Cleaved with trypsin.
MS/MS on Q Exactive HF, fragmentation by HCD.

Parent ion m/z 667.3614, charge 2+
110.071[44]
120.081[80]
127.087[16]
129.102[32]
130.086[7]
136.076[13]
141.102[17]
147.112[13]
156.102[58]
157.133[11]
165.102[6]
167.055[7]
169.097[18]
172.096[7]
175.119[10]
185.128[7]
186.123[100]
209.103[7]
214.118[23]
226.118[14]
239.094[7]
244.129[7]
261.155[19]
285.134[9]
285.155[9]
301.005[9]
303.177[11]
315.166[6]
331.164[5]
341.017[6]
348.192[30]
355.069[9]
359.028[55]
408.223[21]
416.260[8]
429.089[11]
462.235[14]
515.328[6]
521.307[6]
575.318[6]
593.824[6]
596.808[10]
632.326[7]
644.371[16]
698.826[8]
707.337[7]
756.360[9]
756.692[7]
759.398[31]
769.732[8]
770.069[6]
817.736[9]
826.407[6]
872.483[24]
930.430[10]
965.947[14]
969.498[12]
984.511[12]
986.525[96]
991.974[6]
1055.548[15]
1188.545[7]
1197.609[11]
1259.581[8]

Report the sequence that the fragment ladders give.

The precursor appears at m/z 667.3614 with charge 2+; its neutral mass is 1332.708 Da.

In the y series, reading runs from the C-terminus and begins at water plus a proton (19.018):
y1 175.119: +156.101 = R
y2 303.177: +128.058 = Q
y3 416.260: +113.083 = L/I
y4 515.328: +99.068 = V
y5 644.371: +129.043 = E
y6 759.398: +115.027 = D
y7 872.483: +113.085 = L/I
y8 986.525: +114.042 = N
Taking the last y ion from MH+ leaves 347.19 = a stretch of undetermined residues

b series, N-terminal residue first, counted from a proton (1.007):
b? 348.192: +347.185 = a stretch of undetermined residues
b? 462.235: +114.043 = N
b? 575.318: +113.083 = L/I

These steps get as far as [347.185]NLDEVLQR, leaving the gaps open. Leu and Ile weigh the same, so both are written L.

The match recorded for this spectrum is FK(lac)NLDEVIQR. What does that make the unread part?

347.185 Da is FK(lac), whose residues add up to 347.185.
The peptide's calculated mass is 1332.704 Da.

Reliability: fairly confident
Peak annotations: 175.119: y1 | 303.177: y2 | 416.260: y3 | 515.328: y4 | 644.371: y5 | 759.398: y6 | 872.483: y7 | 986.525: y8 | 593.824: y9^2 | 348.192: b2 | 462.235: b3 | 575.318: b4 | 969.498: y8-NH3 | 331.164: b2-NH3 | 120.081: imm F